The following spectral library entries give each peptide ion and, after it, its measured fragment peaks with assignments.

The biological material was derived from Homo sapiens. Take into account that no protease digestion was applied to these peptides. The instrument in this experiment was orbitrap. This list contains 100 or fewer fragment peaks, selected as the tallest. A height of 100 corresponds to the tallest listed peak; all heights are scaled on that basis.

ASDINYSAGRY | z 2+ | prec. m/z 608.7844
84.082(66.16),
86.097(72.75) imm(L/I),
101.072(5.25) internal-AG-CO,
102.056(5.16),
110.072(51.46),
112.087(11.55) imm(R-NH3),
113.071(3.28),
120.081(15.48),
129.066(4.26) internal-AG,
129.103(67.53),
131.082(2.84) a2,
136.076(66.21) imm(Y),
141.066(5.33) b2-H2O,
150.056(2.56),
157.061(2.55),
157.109(4.43),
159.077(6.54) b2,
159.092(3.86),
165.056(9.52),
171.077(4.15),
173.128(3.56),
182.082(16.91) y1,
188.104(4.39),
189.087(2.83),
201.124(20.81),
203.067(4.82) internal-SD,
220.193(7.21),
220.215(3.22),
226.120(3.22),
228.134(3.09) internal-IN,
239.097(4.07),
256.093(23.27) b3-H2O,
256.177(5.14),
274.104(36.55) b3,
278.117(3.86) internal-NY,
341.268(4.05),
359.195(4.35),
369.261(25.81),
387.139(3.46),
395.206(8.22) y3,
466.241(16.02) y4,
494.237(3.80),
548.321(5.97),
553.276(54.00) y5,
565.297(4.59),
635.355(5.60),
677.407(19.68),
716.341(53.52) y6,
750.379(7.37),
813.355(5.99) y7-NH3,
830.379(100.00) y7,
943.463(12.18) y8,
1058.497(6.24) y9
Confidence: very high, 99%

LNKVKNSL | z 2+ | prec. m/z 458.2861
70.066(12.82),
72.082(18.18) imm(V),
74.061(2.60),
84.045(6.54),
84.082(31.54) imm(K-NH3),
84.235(1.03),
86.097(100.00) imm(L/I),
87.056(3.20) imm(N),
88.040(2.66),
101.071(1.55),
101.107(1.11) imm(K),
102.055(2.65),
110.072(15.43),
112.087(2.77),
120.081(6.35),
129.066(1.16),
129.103(45.92),
130.050(2.07),
131.081(2.58),
131.118(1.51),
132.102(9.02) y1,
134.060(1.43),
136.076(14.76),
141.103(1.26),
155.118(1.30),
157.108(1.24),
159.076(1.99),
166.050(1.12),
173.128(2.86),
180.066(1.56),
182.082(3.35),
183.113(9.23),
199.181(2.02),
200.139(3.77) a2,
201.124(2.36) y2-H2O,
202.082(4.14) internal-NS,
209.092(2.30),
211.108(7.34) b2-NH3,
219.134(9.27) y2,
220.302(2.28),
223.108(3.08),
226.119(8.35),
228.135(10.06) b2,
228.171(2.92) internal-KV,
243.145(6.35) internal-NK,
270.194(1.11),
290.856(1.61),
295.165(1.34),
304.380(1.22),
315.168(1.55) y3-H2O,
326.216(1.20),
329.102(1.59),
333.175(4.14) y3,
339.203(1.95) b3-NH3,
342.214(4.00) internal-NKV,
344.723(2.55) y6++,
349.716(1.15),
353.182(2.46),
370.222(1.07),
372.234(1.34),
375.706(1.13),
378.737(1.22),
383.724(3.20),
384.228(4.99) b7-NH3++,
393.230(1.74) y7-NH3++,
417.228(1.19),
420.266(1.82),
426.268(1.01),
437.286(1.27) b4-H2O,
438.273(1.45) b4-NH3,
439.851(1.29),
440.259(1.21),
444.248(1.39) y4-NH3,
452.302(1.33),
455.296(4.91) b4,
461.273(12.15) y4,
486.247(1.13),
504.262(6.98),
511.303(2.45),
557.344(1.06),
560.341(16.19) y5,
566.338(1.07),
575.294(3.36),
583.283(4.72),
621.394(1.03),
667.325(1.66),
670.421(1.47) y6-H2O,
671.396(4.87),
680.424(1.05),
688.438(20.37) y6,
697.438(1.57) b6,
698.311(7.24),
784.462(9.48) b7,
785.448(4.01) y7-NH3,
802.478(30.69) y7,
813.439(2.02),
881.523(2.05),
897.541(6.74),
915.560(23.43) precursor
Confidence: very high, 99%